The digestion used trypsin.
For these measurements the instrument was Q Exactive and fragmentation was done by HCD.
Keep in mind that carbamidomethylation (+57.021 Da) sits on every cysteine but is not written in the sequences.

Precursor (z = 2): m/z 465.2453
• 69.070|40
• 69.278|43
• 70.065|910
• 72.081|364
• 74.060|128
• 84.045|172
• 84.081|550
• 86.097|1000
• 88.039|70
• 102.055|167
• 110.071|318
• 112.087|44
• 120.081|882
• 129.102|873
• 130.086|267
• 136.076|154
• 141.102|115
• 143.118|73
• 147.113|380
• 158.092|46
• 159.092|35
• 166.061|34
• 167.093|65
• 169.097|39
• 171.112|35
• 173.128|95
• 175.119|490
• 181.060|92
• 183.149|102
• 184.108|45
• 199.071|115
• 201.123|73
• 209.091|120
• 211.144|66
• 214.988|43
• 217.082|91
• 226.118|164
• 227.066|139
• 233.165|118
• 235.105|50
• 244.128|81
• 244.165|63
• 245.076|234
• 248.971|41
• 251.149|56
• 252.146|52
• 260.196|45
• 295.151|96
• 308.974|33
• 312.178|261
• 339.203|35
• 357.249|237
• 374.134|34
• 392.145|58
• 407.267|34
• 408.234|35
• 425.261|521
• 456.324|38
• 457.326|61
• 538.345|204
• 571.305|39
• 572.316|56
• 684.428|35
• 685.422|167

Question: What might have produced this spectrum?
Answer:
1. EDFIIHR | confident

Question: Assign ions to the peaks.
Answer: imm. L/I 86.097, imm. F 120.081, y3+ 425.261, y1+ 175.119, imm. H 110.071, y2+ 312.178, b2+ 245.076, y4+ 538.345, imm. E-H2O 84.045, a1+ 102.055, b2-H2O+ 227.066, y2-NH3+ 295.151, a2+ 217.082, imm. D 88.039, b3+ 392.145, int(IH) 251.149, y1-NH3+ 158.092, imm. R-NH3 112.087, y3-NH3+ 408.234, b3-H2O+ 374.134

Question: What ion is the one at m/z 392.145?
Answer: Assignment for m/z 392.145: b3+, i.e. the first 3 residues (EDF), charge 1+.

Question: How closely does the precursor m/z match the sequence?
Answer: The error is -0.7 ppm, given a calculated m/z of 465.2456.

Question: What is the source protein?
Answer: Glutamyl-Q tRNA(Asp) synthetase (gluQ, Q8X909), residues 169 to 175.

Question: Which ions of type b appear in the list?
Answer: b2 and b3.